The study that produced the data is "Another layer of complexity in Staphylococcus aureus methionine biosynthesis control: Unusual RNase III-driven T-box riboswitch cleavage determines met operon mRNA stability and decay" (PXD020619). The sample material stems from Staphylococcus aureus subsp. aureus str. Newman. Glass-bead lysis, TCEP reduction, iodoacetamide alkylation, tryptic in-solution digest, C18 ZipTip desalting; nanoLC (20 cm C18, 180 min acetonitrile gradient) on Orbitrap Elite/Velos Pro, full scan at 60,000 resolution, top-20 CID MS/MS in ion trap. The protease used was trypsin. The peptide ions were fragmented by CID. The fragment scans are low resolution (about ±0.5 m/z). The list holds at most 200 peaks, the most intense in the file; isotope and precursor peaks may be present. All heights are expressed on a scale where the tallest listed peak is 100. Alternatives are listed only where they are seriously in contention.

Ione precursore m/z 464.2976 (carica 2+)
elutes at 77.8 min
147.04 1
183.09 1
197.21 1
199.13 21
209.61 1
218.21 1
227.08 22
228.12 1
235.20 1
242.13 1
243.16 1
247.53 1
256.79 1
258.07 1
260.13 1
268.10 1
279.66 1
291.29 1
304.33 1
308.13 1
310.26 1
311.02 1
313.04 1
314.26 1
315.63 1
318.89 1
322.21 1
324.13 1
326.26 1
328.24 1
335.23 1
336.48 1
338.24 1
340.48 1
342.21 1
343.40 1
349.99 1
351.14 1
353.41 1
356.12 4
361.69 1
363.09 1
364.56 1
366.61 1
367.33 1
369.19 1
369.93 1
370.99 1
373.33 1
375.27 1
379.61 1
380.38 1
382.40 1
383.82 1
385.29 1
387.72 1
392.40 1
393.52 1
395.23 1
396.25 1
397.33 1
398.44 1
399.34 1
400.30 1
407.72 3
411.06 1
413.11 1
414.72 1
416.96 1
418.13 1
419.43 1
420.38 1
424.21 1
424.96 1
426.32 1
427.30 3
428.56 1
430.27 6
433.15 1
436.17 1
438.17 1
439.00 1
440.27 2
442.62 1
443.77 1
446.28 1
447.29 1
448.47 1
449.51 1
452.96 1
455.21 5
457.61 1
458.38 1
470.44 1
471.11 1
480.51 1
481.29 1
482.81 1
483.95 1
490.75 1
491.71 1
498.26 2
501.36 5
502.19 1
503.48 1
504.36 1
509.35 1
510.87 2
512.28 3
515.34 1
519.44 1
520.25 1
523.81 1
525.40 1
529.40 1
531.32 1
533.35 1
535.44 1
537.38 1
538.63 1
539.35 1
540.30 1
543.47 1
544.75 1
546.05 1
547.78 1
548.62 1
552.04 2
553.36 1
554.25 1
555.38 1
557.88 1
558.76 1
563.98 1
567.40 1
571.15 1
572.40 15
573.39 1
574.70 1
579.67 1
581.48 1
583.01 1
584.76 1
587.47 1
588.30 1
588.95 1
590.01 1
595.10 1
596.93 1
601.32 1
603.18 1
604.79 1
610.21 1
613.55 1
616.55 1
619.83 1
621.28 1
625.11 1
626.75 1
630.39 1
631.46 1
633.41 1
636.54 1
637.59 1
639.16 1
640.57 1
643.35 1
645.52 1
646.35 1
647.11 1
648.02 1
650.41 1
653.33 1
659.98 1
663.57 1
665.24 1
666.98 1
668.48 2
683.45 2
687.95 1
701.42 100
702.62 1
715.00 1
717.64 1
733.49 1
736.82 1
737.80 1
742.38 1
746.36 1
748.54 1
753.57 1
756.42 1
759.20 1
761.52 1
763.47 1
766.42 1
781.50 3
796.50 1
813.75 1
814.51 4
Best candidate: LLEAAGLIK (confidence 0.99)
Mods: none; Theoretical neutral mass: 926.5801 Da; Backbone bonds with an ion: 6 of 8; Protein match: Lipoprotein (NWMN_0428, A0A0H3K722); Residues: 140-148; Organism: Staphylococcus aureus; Observed mass: 926.581 Da
Assignments: {"430.27": "y4", "501.36": "y5", "572.40": "y6", "701.42": "y7", "814.51": "y8", "407.72": "y8^2+", "227.08": "b2", "427.30": "b4", "781.50": "b8", "199.13": "a2", "455.21": "precursor-18^2+", "502.19": "y5 isotope", "573.39": "y6 isotope", "702.62": "y7 isotope"}